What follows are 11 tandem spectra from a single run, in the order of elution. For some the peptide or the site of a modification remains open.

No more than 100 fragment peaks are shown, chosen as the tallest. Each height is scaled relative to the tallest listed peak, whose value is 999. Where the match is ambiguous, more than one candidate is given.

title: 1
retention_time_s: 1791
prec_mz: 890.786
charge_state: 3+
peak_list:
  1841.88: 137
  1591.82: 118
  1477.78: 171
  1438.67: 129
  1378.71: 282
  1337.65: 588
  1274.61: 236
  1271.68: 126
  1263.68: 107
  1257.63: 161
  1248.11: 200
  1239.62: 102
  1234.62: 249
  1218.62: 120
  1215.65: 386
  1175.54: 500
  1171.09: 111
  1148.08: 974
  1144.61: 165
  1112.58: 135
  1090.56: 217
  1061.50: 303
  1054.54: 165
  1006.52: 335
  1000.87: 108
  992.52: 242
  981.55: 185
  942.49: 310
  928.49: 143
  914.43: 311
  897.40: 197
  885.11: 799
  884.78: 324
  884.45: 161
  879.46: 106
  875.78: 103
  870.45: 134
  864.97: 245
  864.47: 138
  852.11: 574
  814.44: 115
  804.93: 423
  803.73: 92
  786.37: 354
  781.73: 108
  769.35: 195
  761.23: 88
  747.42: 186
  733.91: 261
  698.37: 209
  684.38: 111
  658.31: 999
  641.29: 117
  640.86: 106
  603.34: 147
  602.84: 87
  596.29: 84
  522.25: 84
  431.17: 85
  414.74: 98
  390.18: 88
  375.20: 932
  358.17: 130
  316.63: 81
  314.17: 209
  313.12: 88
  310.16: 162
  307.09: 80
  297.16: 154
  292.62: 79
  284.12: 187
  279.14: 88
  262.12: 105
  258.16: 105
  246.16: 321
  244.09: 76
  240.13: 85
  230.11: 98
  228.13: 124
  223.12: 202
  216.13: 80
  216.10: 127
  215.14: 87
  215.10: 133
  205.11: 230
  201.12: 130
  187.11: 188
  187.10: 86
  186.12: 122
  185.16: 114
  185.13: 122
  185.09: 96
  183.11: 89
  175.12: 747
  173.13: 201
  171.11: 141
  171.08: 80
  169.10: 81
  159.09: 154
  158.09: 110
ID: DVITRRSLGYAYVNFQQPADAER at M+1
Confidence: 0.99
Runners-up: none
Modifications: none; Formula: C117H181N35O37; Taxon: Drosophila melanogaster
Peaks accounted for:
mz,ion
175.12,y1
375.20,y3
658.31,y6
786.37,y7
914.43,y8
1061.50,y9
1175.54,y10
1274.61,y11
1841.88,y16
852.11,y22^3
215.10,b2
414.74,b7^2
698.37,b12^2
804.93,b14^2
942.49,b16^2
1006.52,b17^2
1090.56,b19^2
1148.08,b20^2
1248.11,b22^2
158.09,y1-NH3
358.17,y3-NH3
641.29,y6-NH3
769.35,y7-NH3
897.40,y8-NH3
522.25,y9-H2O^2
981.55,b9-NH3
1144.61,b10-NH3
1215.65,b11-NH3
1378.71,b12-NH3
1477.78,b13-NH3
1591.82,b14-NH3
187.11,a2
884.45,p-H2O^3
884.78,p-NH3^3
169.10,int. PA
171.11,int. LG
173.13,int. SL-CO
183.11,int. SL-H2O
201.12,int. SL
215.14,int. IT
262.12,int. NF
284.12,int. PAD
297.16,int. QPA
390.18,int. NFQ
885.11,p-NH3^3 iso1

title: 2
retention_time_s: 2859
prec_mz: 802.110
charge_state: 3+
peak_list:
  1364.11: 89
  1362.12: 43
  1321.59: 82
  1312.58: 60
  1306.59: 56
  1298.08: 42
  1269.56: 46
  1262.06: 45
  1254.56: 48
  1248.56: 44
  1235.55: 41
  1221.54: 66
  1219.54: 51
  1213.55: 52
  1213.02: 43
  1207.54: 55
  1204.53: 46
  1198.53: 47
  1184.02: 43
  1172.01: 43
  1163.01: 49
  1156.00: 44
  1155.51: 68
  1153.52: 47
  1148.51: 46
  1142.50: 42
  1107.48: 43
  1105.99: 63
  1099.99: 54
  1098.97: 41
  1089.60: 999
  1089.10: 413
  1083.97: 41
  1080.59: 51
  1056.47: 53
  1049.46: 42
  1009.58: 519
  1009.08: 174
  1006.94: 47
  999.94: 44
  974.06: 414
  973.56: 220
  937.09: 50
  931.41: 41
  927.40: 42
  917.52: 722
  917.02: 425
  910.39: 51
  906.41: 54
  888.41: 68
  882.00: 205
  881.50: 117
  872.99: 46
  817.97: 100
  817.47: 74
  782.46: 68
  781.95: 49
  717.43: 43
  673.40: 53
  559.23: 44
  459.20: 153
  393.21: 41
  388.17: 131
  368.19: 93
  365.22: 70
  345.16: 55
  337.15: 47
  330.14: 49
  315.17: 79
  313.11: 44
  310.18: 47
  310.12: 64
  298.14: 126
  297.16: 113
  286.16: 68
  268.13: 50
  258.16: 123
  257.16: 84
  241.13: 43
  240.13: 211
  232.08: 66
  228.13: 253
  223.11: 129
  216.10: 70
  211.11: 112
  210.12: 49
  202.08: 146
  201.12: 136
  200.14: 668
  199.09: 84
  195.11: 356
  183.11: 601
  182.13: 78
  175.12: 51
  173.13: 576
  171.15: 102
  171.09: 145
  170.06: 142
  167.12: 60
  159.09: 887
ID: [+57.0215]-GLC[+57.0215]AIAQAESLRYKLTGGLAVR
Confidence: 0.35
Runners-up: none
Peaks accounted for:
mz,ion
175.12,y1
673.40,y7
717.43,y13^2
781.95,y14^2
817.47,y15^2
881.50,y16^2
917.02,y17^2
973.56,y18^2
1009.08,y19^2
1089.10,y20^2
228.13,b2
388.17,b3
459.20,b4
257.16,y2-NH3
872.99,y16-NH3^2
1080.59,y20-NH3^2
210.12,b2-H2O
200.14,a2
216.10,int. TGG
345.16,int. LC[+57.0215]A
782.46,y14^2 iso1
817.97,y15^2 iso1
882.00,y16^2 iso1
917.52,y17^2 iso1
974.06,y18^2 iso1
1089.60,y20^2 iso1

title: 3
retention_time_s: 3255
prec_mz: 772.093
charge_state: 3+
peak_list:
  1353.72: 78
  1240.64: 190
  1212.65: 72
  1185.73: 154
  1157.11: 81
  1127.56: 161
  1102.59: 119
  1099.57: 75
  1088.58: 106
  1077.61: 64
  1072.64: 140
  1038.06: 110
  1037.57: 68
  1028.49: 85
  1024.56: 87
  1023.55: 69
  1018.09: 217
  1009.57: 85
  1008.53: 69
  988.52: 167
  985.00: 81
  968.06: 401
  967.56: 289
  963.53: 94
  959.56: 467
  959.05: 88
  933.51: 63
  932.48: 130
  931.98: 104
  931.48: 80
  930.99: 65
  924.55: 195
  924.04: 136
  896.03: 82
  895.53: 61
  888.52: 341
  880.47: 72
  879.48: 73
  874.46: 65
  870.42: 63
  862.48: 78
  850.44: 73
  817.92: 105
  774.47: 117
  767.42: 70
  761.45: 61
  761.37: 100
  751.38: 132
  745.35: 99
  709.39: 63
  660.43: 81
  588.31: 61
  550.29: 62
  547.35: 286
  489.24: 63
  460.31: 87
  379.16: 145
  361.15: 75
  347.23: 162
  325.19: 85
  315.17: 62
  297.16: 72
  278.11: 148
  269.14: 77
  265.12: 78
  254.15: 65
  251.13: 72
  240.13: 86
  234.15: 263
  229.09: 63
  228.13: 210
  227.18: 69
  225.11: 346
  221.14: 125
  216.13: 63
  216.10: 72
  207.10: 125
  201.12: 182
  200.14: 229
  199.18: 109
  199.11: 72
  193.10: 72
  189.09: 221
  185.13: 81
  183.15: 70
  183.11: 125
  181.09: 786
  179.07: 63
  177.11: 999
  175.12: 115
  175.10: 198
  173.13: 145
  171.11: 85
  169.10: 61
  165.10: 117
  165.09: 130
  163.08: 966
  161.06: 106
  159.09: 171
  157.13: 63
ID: GGYTSGTFRTVLLANNISLLSK at M+2
Confidence: 0.99
Runners-up: none
Modifications: none; Formula: C103H170N28O32; Taxon: Drosophila melanogaster
Peaks accounted for:
mz,ion
234.15,y2
347.23,y3
460.31,y4
547.35,y5
660.43,y6
774.47,y7
888.52,y8
959.56,y9
1072.64,y10
1185.73,y11
895.53,y16^2
924.04,y17^2
967.56,y18^2
1018.09,y19^2
278.11,b3
379.16,b4
1028.49,b10
1127.56,b11
1240.64,b12
1353.72,b13
216.13,y2-H2O
959.05,y18-NH3^2
1009.57,y19-NH3^2
361.15,b4-H2O
817.92,b16-H2O^2
874.46,b17-H2O^2
1212.65,a12
297.16,int. NIS-H2O
315.17,int. NIS
896.03,y16^2 iso1
924.55,y17^2 iso1
968.06,y18^2 iso1

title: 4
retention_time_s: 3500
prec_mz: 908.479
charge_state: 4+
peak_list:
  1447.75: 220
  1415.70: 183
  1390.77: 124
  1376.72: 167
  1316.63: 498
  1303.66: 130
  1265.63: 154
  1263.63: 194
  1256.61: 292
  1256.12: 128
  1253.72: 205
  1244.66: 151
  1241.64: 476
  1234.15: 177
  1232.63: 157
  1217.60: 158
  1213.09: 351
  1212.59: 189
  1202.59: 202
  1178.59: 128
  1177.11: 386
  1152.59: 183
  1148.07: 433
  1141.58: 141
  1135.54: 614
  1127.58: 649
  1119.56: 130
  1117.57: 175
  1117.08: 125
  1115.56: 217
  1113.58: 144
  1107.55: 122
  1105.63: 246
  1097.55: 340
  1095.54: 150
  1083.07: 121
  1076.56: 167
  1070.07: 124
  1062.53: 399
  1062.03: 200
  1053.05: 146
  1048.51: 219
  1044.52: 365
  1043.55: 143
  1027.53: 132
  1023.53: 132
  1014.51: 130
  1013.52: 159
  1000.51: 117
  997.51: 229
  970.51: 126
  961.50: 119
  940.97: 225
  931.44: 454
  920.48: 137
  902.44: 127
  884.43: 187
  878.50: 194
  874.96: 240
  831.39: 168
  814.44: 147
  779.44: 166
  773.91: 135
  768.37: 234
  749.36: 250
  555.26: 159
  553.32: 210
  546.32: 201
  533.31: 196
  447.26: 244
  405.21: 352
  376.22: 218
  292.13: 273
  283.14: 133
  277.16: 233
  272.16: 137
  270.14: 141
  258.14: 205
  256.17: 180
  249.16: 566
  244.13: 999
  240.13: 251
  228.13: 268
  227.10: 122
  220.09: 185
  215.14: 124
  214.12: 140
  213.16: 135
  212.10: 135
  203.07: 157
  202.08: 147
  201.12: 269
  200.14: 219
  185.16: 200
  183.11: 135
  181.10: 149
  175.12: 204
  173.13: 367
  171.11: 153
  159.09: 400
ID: LYQVEYAFKAIAQENITTVALKSGDC[+57.0215]AVVATQK at M+1
Confidence: 0.99
Runners-up: none
Modifications: carbamidomethylation on C26; Formula: C162H261N41O51S; Taxon: Drosophila melanogaster
Peaks accounted for:
mz,ion
376.22,y3
447.26,y4
546.32,y5
1048.51,y10
1135.54,y11
1263.63,y12
1376.72,y13
1447.75,y14
773.91,y15^2
874.96,y17^2
1053.05,y20^2
1117.08,y21^2
1152.59,y22^2
1244.66,y24^2
277.16,b2
405.21,b3
1127.58,b20^2
258.14,y2-NH3
1044.52,y20-NH3^2
1083.07,b19-H2O^2
249.16,a2
256.17,int. AIA
272.16,int. TVA

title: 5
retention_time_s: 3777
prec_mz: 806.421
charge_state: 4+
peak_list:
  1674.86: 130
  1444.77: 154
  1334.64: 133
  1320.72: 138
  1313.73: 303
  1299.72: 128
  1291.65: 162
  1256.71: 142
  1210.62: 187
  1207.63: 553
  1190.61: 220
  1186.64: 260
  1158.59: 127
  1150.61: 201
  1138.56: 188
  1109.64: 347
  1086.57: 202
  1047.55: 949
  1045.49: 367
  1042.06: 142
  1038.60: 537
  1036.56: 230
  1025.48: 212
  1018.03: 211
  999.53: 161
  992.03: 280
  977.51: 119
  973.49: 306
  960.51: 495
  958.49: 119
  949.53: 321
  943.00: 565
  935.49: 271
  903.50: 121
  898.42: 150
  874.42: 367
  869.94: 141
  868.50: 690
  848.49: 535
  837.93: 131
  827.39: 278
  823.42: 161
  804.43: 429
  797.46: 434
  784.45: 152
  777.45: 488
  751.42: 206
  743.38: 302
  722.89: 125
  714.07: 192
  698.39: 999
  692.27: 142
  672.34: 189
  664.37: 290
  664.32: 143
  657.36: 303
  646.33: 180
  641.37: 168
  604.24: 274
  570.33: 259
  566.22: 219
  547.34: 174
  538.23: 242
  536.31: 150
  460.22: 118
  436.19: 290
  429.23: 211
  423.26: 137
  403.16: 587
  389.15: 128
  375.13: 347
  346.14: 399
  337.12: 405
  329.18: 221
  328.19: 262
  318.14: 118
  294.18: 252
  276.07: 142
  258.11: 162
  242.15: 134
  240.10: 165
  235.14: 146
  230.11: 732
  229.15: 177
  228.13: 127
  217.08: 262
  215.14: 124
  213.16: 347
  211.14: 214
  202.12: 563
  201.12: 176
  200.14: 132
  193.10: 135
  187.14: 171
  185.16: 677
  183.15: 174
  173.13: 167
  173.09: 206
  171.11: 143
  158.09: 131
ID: [+57.0215]-TAVC[+57.0215]DIPPRGLKMSATFIGNSTAIQELFK
Confidence: 0.40
Runners-up: none
Peaks accounted for:
mz,ion
294.18,y2
536.31,y4
664.37,y5
777.45,y6
848.49,y7
949.53,y8
1036.56,y9
1150.61,y10
1207.63,y11
1320.72,y12
230.11,b2
329.18,b3
604.24,b5
1190.61,y11-NH3
202.12,a2
375.13,int. VC[+57.0215]D
389.15,int. C[+57.0215]DI

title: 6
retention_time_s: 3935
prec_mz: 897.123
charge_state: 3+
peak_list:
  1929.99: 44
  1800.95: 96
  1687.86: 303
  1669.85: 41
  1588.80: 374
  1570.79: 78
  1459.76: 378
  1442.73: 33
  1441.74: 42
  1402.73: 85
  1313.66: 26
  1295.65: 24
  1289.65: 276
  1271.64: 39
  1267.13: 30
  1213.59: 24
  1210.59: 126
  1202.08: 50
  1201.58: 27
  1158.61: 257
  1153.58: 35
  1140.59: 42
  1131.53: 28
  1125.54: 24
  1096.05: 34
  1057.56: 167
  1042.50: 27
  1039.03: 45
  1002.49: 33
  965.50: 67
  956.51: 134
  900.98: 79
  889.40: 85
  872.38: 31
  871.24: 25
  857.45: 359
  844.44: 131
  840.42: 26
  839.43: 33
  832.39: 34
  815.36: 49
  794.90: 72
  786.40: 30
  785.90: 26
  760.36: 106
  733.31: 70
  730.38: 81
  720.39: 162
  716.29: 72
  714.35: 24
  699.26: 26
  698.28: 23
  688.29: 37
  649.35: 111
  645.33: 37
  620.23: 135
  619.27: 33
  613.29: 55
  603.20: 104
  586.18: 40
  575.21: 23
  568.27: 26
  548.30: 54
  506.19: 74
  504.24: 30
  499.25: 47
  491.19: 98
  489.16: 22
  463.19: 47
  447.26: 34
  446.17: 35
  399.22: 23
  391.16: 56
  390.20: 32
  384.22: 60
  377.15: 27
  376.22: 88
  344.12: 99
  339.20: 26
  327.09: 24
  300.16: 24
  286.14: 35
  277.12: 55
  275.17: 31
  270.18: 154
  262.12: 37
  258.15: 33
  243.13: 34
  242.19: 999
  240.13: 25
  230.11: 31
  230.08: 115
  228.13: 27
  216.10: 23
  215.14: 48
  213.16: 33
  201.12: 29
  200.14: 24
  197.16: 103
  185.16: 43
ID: [+57.0215]-VINDNFEIVEGLMTTVHATTATQK
Confidence: 0.70
Runners-up: none
Peaks accounted for:
mz,ion
275.17,y2
376.22,y3
447.26,y4
548.30,y5
649.35,y6
720.39,y7
857.45,y8
956.51,y9
1057.56,y10
1158.61,y11
1289.65,y12
645.33,y12^2
1402.73,y13
1459.76,y14
730.38,y14^2
1588.80,y15
794.90,y15^2
1687.86,y16
844.44,y16^2
1800.95,y17
900.98,y17^2
1929.99,y18
965.50,y18^2
1039.03,y19^2
1096.05,y20^2
1153.58,y21^2
1210.59,y22^2
1267.13,y23^2
270.18,b2
384.22,b3
499.25,b4
613.29,b5
760.36,b6
889.40,b7
1002.49,b8
258.15,y2-NH3
839.43,y8-H2O
840.42,y8-NH3
1271.64,y12-H2O
1441.74,y14-H2O
1442.73,y14-NH3
1570.79,y15-H2O
785.90,y15-H2O^2
1669.85,y16-H2O
1201.58,y22-H2O^2
1202.08,y22-NH3^2
872.38,b7-NH3
242.19,a2
185.16,int. IV-CO
200.14,int. IN-CO
201.12,int. TV
213.16,int. IV
215.14,int. EI-CO
228.13,int. IN
230.08,int. ND
230.11,int. TQ
243.13,int. EI
262.12,int. NF
277.12,int. FE
286.14,int. VEG
300.16,int. EGL
344.12,int. NDN
377.15,int. DNF
390.20,int. FEI
391.16,int. NFE
399.22,int. IVEG
491.19,int. NDNF
504.24,int. NFEI
506.19,int. DNFE
786.40,y15-H2O^2 iso1

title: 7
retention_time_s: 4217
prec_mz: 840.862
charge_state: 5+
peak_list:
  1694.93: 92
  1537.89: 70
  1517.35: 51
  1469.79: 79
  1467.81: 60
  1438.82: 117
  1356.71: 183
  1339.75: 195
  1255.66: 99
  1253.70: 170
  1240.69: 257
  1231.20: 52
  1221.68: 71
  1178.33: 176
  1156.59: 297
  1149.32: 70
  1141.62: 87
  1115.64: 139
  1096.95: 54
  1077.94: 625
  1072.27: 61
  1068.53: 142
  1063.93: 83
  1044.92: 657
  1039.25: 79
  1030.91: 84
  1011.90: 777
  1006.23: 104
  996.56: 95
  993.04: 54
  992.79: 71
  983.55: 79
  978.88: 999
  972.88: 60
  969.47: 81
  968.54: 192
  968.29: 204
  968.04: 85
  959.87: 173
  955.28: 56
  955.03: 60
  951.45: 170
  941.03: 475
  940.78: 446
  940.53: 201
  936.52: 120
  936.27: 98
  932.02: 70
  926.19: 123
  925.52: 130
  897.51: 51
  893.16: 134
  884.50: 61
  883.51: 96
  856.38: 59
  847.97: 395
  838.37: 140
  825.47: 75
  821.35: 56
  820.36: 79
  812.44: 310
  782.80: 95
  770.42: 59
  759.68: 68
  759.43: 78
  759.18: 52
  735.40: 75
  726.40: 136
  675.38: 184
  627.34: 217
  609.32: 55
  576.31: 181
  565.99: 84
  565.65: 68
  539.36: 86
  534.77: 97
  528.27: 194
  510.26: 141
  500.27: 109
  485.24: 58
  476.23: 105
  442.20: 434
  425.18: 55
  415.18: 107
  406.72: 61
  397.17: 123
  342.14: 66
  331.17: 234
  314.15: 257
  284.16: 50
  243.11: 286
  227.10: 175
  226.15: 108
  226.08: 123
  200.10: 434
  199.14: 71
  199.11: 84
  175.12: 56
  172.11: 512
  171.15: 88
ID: [+57.0215]-AANQPESTIVVVGTVTDDARLLVVPKLTVC[+57.0215]ALHVTQTAR
Confidence: 0.55
Runners-up: none
Peaks accounted for:
mz,ion
175.12,y1
576.31,y5
675.38,y6
812.44,y7
406.72,y7^2
925.52,y8
996.56,y9
1156.59,y10
1255.66,y11
1356.71,y12
1469.79,y13
735.40,y13^2
1694.93,y15
847.97,y15^2
565.65,y15^3
897.51,y16^2
782.80,y21^3
1231.20,y22^2
893.16,y24^3
926.19,y25^3
959.87,y26^3
1467.81,y27^2
978.88,y27^3
1517.35,y28^2
1011.90,y28^3
1044.92,y29^3
1077.94,y30^3
1115.64,y31^3
1149.32,y32^3
1178.33,y33^3
200.10,b2
314.15,b3
442.20,b4
856.38,b8
969.47,b9
1068.53,b10
425.18,b4-NH3
838.37,b8-H2O
951.45,b9-H2O
172.11,a2
171.15,int. VV-CO
199.11,int. PE-CO
199.14,int. VV
226.15,int. PK
227.10,int. PE
243.11,int. NQ
415.18,int. PEST
528.27,int. PESTI
539.36,int. PKLTV
627.34,int. PESTIV
565.99,y15^3 iso1

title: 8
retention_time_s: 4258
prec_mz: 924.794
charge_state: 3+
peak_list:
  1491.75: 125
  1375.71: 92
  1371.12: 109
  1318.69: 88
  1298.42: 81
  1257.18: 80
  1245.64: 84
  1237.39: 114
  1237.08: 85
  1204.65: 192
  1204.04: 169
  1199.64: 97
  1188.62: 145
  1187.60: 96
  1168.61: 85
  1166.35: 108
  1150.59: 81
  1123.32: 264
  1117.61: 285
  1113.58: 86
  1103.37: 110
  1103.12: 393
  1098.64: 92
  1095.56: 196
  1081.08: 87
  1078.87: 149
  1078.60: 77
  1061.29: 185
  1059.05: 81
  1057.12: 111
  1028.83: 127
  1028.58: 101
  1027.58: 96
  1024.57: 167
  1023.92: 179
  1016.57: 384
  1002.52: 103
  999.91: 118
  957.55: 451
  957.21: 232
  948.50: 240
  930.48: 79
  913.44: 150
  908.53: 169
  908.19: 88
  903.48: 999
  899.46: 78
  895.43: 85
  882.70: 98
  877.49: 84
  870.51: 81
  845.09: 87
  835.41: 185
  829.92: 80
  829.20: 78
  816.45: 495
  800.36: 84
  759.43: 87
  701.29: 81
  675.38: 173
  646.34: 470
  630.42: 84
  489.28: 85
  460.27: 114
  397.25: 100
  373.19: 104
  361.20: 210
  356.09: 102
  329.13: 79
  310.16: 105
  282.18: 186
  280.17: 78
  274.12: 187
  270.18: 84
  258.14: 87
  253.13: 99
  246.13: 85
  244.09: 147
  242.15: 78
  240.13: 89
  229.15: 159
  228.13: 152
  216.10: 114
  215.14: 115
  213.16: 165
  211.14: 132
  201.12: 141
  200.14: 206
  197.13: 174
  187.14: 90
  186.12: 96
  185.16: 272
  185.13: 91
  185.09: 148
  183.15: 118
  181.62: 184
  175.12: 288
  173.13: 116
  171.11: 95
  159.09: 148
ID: KAAFASVC[+57.0215]LFGEDGNSTISGIWVWR at M+1
Confidence: 0.99
Runners-up: none
Modifications: carbamidomethylation on C8; Formula: C126H187N33O36S; Taxon: Drosophila melanogaster
Peaks accounted for:
mz,ion
175.12,y1
361.20,y2
460.27,y3
646.34,y4
759.43,y5
816.45,y6
903.48,y7
1016.57,y8
1117.61,y9
1204.65,y10
1318.69,y11
1375.71,y12
200.14,b2
489.28,b5
675.38,b7
835.41,b8
948.50,b9
1095.56,b10
930.48,b9-H2O
240.13,int. ASV-H2O
258.14,int. ASV
373.19,int. VC[+57.0215]L
159.09,imm(W)

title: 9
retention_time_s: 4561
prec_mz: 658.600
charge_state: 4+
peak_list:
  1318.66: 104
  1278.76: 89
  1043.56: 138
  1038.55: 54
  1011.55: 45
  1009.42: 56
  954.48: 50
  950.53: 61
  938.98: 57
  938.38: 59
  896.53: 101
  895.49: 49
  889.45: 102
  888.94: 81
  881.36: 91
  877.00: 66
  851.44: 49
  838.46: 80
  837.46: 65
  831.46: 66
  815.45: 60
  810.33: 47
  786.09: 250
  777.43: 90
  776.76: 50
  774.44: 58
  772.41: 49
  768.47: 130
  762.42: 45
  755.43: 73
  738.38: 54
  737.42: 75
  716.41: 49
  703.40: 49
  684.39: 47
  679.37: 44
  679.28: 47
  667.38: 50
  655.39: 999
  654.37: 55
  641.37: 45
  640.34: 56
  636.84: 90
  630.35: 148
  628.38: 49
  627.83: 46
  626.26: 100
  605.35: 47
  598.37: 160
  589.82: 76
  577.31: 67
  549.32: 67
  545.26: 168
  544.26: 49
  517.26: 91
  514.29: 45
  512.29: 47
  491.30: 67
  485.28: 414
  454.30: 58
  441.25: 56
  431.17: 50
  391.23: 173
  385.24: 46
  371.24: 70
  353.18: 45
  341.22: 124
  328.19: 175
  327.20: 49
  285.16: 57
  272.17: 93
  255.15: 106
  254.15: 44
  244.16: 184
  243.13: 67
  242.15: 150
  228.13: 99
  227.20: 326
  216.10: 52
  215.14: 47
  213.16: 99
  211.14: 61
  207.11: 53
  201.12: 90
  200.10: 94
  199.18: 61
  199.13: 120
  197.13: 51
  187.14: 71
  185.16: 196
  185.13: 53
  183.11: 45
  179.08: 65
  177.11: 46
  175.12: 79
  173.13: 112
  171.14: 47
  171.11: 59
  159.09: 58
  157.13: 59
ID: VIQLETAVGAAMKC[+57.0215]FDGAIGINVPR at M+1
Confidence: 0.99
Runners-up: none
Modifications: carbamidomethylation on C14; Formula: C115H192N32O34S2
Peaks accounted for:
mz,ion
175.12,y1
272.17,y2
371.24,y3
485.28,y4
598.37,y5
655.39,y6
328.19,y6^2
768.47,y7
896.53,y9
1318.66,y12
888.94,y17^2
213.16,b2
341.22,b3
454.30,b4
684.39,b6
755.43,b7
255.15,y2-NH3
737.42,b7-H2O
837.46,b8-NH3
185.16,a2
200.10,int. GAA
228.13,int. AVG
242.15,int. GAI
285.16,int. GIN
327.20,int. INV
838.46,b8-NH3 iso1
889.45,y17^2 iso1

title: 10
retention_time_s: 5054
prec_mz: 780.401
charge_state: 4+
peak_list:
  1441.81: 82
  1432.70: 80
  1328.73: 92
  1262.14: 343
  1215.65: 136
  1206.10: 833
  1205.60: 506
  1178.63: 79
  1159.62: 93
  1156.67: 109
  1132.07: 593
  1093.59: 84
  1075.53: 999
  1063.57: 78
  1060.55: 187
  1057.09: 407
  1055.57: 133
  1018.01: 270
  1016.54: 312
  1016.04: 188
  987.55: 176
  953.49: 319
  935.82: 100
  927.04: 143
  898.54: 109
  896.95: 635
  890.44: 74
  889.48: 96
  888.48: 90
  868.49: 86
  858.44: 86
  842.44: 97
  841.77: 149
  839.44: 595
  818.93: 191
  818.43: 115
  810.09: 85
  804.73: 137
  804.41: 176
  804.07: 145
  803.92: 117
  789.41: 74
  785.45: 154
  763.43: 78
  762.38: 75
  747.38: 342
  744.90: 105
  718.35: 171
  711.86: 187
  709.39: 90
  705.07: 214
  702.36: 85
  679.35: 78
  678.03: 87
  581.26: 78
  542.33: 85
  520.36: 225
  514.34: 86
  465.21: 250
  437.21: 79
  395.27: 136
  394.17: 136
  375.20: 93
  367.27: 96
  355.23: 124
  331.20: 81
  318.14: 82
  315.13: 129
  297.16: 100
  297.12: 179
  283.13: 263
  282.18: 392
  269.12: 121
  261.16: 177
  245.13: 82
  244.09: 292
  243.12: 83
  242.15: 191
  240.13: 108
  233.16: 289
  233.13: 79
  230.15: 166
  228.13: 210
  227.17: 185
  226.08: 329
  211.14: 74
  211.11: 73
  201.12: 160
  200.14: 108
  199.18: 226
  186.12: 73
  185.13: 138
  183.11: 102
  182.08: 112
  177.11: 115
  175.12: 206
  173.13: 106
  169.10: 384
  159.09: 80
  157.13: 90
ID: ENAPAIIFIDEIDAIATK[+57.0215]RFDAQTGADR
Confidence: 0.60
Runners-up: ENAPAIIFIDEIDAIATKRFD[+57.0215]AQTGADR, 0.10
The doubt is over which residue is modified.
Peaks accounted for for the first candidate:
mz,ion
175.12,y1
718.35,y7
711.86,y12^2
747.38,y13^2
803.92,y14^2
839.44,y15^2
896.95,y16^2
953.49,y17^2
1018.01,y18^2
1075.53,y19^2
1132.07,y20^2
1205.60,y21^2
804.07,y21^3
1262.14,y22^2
841.77,y22^3
244.09,b2
315.13,b3
709.39,b7
226.08,b2-H2O
297.12,b3-H2O
394.17,b4-H2O
465.21,b5-H2O
240.13,int. APA
282.18,int. PAI
395.27,int. PAII
542.33,int. PAIIF
804.41,y14^2 iso1
1206.10,y21^2 iso1

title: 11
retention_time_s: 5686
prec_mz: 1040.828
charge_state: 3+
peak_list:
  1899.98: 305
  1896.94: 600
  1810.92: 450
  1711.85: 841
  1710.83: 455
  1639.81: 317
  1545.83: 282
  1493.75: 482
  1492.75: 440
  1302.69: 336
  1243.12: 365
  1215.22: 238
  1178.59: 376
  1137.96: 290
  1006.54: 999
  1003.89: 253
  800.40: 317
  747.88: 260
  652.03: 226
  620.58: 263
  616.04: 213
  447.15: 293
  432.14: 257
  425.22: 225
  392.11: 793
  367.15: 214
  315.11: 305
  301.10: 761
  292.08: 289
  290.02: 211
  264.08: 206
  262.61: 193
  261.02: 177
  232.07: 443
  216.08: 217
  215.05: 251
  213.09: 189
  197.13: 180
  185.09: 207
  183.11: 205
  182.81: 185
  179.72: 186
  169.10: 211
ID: AC[+57.0215]C[+57.0215]MLSNTTAISVAFSNLSYKFDLMFK at M+1
Confidence: 0.55
Runners-up: AC[+57.0215]C[+57.0215]MLSN[+0.9840]TTAISVAFSNLSYKFDLMFK, 0.30
Deamidation and a 13C precursor both add about 1 Da.
Taxon: Drosophila melanogaster
Peaks accounted for for the first candidate:
mz,ion
425.22,y3
800.40,y6
1178.59,y9
1492.75,y12
1639.81,y13
1710.83,y14
1896.94,y16
232.07,b2
392.11,b3
1493.75,y12 iso1

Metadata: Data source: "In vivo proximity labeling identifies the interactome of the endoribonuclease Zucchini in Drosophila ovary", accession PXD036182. Sample origin: Drosophila melanogaster. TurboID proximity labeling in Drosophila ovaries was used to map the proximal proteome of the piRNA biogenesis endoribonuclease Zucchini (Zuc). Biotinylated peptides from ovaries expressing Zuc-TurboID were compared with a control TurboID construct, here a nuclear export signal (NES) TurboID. Sample conditions: material: ovary; genotype: transgenic Zucchini-TurboID; treatment: bait: Zucchini-TurboID; extract: streptavidin-enriched biotinylated peptides. Proteins were proteolysed with trypsin. Spectra from Orbitrap Eclipse, fragmentation method HCD.